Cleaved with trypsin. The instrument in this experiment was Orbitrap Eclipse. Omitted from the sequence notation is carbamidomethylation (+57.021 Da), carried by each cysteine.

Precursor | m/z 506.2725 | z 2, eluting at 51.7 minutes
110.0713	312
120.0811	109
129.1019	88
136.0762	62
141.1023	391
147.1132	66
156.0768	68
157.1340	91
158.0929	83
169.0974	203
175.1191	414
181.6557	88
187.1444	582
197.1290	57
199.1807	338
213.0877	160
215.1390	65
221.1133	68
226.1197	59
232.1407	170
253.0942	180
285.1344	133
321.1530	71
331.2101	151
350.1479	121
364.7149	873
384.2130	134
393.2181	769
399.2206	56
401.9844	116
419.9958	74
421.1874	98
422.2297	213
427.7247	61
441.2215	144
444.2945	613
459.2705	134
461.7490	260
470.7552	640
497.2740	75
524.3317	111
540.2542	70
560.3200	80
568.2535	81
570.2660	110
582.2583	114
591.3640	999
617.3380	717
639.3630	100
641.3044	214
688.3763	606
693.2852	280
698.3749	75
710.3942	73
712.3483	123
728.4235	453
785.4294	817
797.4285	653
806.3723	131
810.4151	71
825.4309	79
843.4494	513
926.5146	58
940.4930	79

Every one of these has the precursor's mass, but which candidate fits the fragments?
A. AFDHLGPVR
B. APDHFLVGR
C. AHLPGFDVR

Best fit: B
How many b and y ions match? 5 for A, 13 for B and 3 for C.

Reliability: secure
Labelled peaks: 591.3640 y5; 364.7149 y6^2; 470.7552 y8^2; 444.2945 y4; 843.4494 y7; 728.4235 y6; 175.1191 y1; 141.1023 a2; 110.0713 immonium H; 461.7490 y8-H2O^2; 422.2297 y7^2; 169.0974 b2; 253.0942 int. DH; 232.1407 y2; 213.0877 int. PD; 331.2101 y3; 285.1344 int. HF; 350.1479 int. PDH; 120.0811 immonium F; 421.1874 b4; 158.0929 y1-NH3; 568.2535 b5; 497.2740 precursor-H2O^2; 540.2542 a5
Probable second peptide in the scan: TLSADLHVR [z=2] - 215.1390 b2; 524.3317 y4; 639.3630 y5; 710.3942 y6; 797.4285 y7